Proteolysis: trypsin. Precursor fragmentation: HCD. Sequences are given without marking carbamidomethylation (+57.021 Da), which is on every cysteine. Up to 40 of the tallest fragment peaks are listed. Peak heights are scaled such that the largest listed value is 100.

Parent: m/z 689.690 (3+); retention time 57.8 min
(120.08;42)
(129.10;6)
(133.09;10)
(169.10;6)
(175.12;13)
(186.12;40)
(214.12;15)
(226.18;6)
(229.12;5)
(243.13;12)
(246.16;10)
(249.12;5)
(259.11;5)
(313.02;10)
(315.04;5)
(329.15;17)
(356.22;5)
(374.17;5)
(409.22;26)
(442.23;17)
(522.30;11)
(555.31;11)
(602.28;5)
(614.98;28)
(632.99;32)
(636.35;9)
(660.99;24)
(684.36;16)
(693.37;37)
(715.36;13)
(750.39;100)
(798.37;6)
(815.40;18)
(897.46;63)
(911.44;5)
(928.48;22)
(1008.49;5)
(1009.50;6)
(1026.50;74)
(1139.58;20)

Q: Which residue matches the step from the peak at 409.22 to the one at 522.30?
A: A gap of 113.08 fits leucine or isoleucine (L/I), residue mass 113.08.

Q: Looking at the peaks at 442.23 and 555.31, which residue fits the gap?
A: The interval measures 113.08 and matches leucine or isoleucine (L/I), residue mass 113.08.

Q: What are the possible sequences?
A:
1. NVDLIEMLIEFGGNIYAR [almost certain]

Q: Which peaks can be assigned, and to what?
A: 120.08 immonium F, 175.12 y1, 186.12 a2, 214.12 b2, 229.12 DL internal, 243.13 IE internal, 246.16 y2, 329.15 b3, 356.22 LIE internal, 374.17 IEM internal, 409.22 y3, 442.23 b4, 522.30 y4, 555.31 b5, 636.35 y5, 684.36 b6, 693.37 y6, 750.39 y7, 798.37 b7-NH3, 815.40 b7, 897.46 y8, 928.48 b8, 1008.49 y9-H2O, 1009.50 y9-H2O iso1, 1026.50 y9, 1139.58 y10

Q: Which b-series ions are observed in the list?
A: b2, b3, b4, b5, b6, b7 and b8.

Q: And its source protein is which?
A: Ankyrin repeat and SOCS box protein 13 (ASB13, Q8WXK3), residues 194 to 211.

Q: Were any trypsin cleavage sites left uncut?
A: Zero missed sites.

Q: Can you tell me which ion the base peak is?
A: m/z 750.39 is due to y7, that is, the last 7 residues (GGNIYAR), charge 1+.